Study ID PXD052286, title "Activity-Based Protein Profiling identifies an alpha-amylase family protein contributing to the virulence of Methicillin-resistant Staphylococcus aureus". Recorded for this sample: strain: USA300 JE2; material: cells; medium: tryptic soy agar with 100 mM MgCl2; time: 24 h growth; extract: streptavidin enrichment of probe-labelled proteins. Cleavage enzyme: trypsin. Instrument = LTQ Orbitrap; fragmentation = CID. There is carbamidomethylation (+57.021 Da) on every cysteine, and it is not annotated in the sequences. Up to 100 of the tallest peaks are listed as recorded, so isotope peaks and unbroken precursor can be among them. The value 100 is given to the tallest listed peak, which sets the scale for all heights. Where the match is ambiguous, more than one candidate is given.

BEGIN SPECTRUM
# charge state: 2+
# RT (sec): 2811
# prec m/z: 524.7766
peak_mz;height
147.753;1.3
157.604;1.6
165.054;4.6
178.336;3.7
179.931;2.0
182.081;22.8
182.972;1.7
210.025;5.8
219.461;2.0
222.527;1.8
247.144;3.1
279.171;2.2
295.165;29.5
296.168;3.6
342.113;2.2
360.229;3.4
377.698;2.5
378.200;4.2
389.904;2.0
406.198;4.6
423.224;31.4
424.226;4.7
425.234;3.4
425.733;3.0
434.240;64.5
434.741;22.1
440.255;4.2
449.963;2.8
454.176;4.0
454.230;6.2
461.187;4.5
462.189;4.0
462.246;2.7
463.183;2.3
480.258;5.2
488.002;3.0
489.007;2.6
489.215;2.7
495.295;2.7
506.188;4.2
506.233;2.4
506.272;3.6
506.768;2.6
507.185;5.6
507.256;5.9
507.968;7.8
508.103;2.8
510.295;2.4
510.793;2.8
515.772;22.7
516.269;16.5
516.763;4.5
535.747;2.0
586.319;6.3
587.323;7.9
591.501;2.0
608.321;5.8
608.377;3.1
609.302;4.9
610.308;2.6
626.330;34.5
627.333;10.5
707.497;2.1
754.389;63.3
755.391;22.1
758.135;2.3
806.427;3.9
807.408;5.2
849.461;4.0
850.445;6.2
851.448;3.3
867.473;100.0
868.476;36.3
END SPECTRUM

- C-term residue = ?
  It is tyrosine (Y).

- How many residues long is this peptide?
  It has 8 residues.

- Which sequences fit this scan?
  QLPTWQLY, confident

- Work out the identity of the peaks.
  - y1+, 182.08
- y2+, 295.17
- y3+, 423.22
- y4+, 609.30
- y6+, 807.41
- b4+, 440.26
- b5+, 626.33
- b6+, 754.39
- b7+, 867.47
- y3-NH3+, 406.20
- b5-H2O+, 608.32
- b7-H2O+, 849.46
- b7-NH3+, 850.45
- prec-H2O++, 515.77
- y2+ iso1, 296.17
- y3+ iso1, 424.23
- y4+ iso1, 610.31
- b5+ iso1, 627.33
- b6+ iso1, 755.39
- b7-NH3+ iso1, 851.45
- b7+ iso1, 868.48

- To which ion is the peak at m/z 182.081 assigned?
  m/z 182.081 is labelled y1+, which refers to the last residue (Y), charge 1+.

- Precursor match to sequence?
  We calculate m/z 524.7767, so the error is -0.3 ppm.

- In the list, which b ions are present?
  b4, b5, b6 and b7.

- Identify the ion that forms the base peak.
  Identity of m/z 867.473: b7+ - the first 7 residues (QLPTWQL), charge 1+.